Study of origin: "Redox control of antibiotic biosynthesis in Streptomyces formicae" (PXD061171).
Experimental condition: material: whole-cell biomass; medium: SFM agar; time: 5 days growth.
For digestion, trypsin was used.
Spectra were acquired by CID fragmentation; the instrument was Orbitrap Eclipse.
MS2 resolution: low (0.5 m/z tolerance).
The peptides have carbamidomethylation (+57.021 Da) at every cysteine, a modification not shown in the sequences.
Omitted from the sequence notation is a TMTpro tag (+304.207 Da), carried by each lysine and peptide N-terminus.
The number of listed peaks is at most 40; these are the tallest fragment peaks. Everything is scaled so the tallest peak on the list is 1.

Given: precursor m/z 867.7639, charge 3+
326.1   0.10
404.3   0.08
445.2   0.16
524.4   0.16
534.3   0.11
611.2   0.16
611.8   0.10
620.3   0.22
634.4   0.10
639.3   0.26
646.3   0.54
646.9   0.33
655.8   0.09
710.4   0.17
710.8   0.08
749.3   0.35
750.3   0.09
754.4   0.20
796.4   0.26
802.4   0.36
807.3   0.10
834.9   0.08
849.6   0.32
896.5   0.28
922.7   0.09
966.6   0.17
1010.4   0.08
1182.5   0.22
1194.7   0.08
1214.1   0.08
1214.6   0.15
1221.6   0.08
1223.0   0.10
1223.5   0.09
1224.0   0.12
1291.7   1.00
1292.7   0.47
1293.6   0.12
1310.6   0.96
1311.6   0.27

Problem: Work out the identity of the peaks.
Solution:
ion	m/z
y11	1291.7
b10	1310.6
y11++	646.3
y11 iso1	1292.7
b4	749.3
b5	896.5
b10 iso1	1311.6
y15++	796.4
y5	639.3
b9++	620.3
b8	1182.5
y6	754.4
y13++	710.4
y8	966.6
y4	524.4
b7++	534.3
b3	634.4
b4 iso1	750.3
b10++	655.8
b20++	1214.1
y10	1194.7
b1	404.3
b9-H2O	1221.6
b6	1010.4

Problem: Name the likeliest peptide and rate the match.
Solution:
#1 VDDDFNGDGAPDLVLDDLVHR | 99%

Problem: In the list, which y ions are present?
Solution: y4, y5, y6, y8, y10, y11, y13 and y15.

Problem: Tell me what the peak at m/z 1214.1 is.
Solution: m/z 1214.1 corresponds to b20++, i.e. the first 20 residues (VDDDFNGDGAPDLVLDDLVH), charge 2+.

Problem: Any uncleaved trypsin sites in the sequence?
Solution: Count: 0.

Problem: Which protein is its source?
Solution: Integrin-like protein (KY5_4226c, A0A291QCP1), residues 72 to 92.